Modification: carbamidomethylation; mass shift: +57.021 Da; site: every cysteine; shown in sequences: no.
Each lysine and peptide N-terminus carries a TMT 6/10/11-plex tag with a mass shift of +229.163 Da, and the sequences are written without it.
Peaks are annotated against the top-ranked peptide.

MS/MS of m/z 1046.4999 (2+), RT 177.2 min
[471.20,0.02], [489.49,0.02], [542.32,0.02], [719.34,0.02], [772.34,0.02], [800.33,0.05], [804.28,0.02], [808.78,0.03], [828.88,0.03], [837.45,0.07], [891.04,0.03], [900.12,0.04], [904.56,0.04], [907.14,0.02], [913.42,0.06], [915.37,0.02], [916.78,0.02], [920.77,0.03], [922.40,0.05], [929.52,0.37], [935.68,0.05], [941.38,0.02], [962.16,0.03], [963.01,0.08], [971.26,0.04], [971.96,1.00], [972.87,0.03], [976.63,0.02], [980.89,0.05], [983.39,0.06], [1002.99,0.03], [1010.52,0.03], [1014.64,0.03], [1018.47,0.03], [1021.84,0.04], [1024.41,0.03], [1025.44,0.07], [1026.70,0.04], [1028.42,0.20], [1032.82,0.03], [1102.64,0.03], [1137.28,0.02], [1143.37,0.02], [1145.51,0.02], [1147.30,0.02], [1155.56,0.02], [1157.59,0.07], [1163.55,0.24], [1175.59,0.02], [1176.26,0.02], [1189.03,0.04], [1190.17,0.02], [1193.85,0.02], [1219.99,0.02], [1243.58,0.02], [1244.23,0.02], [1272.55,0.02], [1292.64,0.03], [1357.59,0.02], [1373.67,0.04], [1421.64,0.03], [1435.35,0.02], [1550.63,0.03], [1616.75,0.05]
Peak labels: {"y(7)": 719.34, "y(11)": 1163.55, "y(12) +E": 1292.64, "y(13) +E": 1421.64, "y(14) +E": 1550.63, "b(2) +QL": 471.20, "b(5) +AEE": 800.33, "b(6) +E": 929.52, "b(7) +P": 1026.70, "b(8) +M": 1157.59, "b(9) +D": 1272.55, "b(10) +T": 1373.67, "b(12) +DQ": 1616.75, "y(11)-H2O": 1145.51}
Proposed sequence: QLAEEEPMDTDQGSTVL
Certainty: 99%
Modifications: only the fixed ones | Error: -1.3 ppm | Intensity explained: 28% | Measured neutral mass: 2090.985 Da | Cleavage: one end was not made by the enzyme

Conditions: Sample: Rattus norvegicus. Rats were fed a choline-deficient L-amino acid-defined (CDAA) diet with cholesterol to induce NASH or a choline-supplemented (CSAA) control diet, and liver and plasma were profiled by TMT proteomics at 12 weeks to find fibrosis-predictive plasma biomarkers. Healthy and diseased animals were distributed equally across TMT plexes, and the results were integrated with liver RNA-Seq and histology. Digestion was done with trypsin. Peptides were fragmented with CID and the spectra were recorded on Orbitrap Fusion Lumos. Fragment m/z values are accurate only to about 0.5.